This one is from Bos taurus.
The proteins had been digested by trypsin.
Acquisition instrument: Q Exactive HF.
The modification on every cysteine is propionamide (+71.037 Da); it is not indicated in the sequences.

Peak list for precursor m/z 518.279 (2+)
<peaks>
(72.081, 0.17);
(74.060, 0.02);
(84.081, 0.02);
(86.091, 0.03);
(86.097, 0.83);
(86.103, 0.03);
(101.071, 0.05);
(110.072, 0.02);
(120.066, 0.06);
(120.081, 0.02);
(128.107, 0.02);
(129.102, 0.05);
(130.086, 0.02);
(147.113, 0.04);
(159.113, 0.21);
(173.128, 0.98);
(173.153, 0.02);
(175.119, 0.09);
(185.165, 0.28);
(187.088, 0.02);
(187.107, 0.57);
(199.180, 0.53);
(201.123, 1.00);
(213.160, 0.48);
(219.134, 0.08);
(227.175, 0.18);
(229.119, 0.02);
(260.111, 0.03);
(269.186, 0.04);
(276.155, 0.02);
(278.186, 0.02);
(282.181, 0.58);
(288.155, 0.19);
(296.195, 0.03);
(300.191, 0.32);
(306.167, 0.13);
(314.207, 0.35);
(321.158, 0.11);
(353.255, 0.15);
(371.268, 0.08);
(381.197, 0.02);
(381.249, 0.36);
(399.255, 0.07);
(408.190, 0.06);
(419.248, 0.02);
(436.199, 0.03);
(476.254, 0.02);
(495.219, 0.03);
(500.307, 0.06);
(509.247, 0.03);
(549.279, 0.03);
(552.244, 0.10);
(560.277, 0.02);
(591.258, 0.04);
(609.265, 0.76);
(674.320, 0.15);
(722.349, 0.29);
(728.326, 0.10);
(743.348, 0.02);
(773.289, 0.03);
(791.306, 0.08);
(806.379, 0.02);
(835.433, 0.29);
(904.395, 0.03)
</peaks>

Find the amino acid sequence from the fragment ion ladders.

Precursor m/z 518.279, charge 2+, neutral mass 1034.543 Da.

The y ions, taken from the C-terminus, build up from water plus a proton (19.018):
y1 147.113: +128.095 = K
y2 321.158: +174.045 = C(+71.04)
y3 408.190: +87.032 = S
y4 495.219: +87.029 = S
y5 552.244: +57.025 = G
y6 609.265: +57.021 = G
y7 722.349: +113.084 = L/I
y8 835.433: +113.084 = L/I
Mass difference, last y ion to MH+: 200.12 = a gap, perhaps L/I + S, or T + V

b ions, from the N-terminus, starting at a proton (1.007):
b2 201.123: +200.116 = a gap, perhaps L/I + S, or T + V
b3 314.207: +113.084 = L/I

Together the steps give (200.116 Da)LLGGSSCK, with each open stretch written as its mass. L is written for L/I.

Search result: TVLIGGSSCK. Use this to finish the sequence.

200.116 = TV (calculated 200.116)
The whole peptide comes to 1034.543 Da, against 1034.543 measured.

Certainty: 99%
Peak assignments: 147.11: y1; 321.16: y2; 408.19: y3; 495.22: y4; 552.24: y5; 609.27: y6; 722.35: y7; 835.43: y8; 201.12: b2; 314.21: b3; 129.10: y1-H2O; 130.09: y1-NH3; 591.26: y6-H2O; 296.20: b3-H2O; 74.06: a1; 173.13: a2; 185.17: internal VL-CO; 199.18: internal LI-CO; 213.16: internal VL; 227.18: internal LI; 72.08: V immonium; 84.08: K-NH3 immonium; 86.10: L/I immonium